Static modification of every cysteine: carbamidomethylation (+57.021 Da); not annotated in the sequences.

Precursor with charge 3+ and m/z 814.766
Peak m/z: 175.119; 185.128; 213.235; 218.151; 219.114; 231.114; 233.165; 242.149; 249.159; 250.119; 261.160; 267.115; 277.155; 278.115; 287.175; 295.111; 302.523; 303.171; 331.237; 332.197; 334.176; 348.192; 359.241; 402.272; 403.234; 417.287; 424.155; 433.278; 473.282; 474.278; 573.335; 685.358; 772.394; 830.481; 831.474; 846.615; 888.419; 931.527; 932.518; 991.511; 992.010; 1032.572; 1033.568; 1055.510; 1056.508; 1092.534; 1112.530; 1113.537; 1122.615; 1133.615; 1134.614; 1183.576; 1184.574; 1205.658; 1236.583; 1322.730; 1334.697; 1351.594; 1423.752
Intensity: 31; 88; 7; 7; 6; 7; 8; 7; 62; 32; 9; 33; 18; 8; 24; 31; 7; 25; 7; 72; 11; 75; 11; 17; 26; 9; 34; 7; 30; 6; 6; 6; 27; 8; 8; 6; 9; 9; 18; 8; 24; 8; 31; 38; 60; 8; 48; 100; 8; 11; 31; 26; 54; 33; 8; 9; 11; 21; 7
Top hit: ALYIGVSEWTAEQLREGHALAK
Probability: 90%
Chemical formula: C110H172N30O33
Calculated mass: 2441.2703 Da
Bonds covered: 8 of 21
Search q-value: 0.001
Observed mass: 2441.276 Da
Residues whose order the peaks leave open: A1-L2, G5-W9, A11-H18, A21-K22
Peak annotations: 218.151 [y2], 331.237 [y3], 402.272 [y4], 1322.730 [y12], 1423.752 [y13], 991.511 [y18++], 185.128 [b2], 348.192 [b3], 334.176 [int. YIG]

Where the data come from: Sample origin: Microbacterium sp. Proteolysis was carried out with trypsin. Note that the instrument was Q Exactive HF.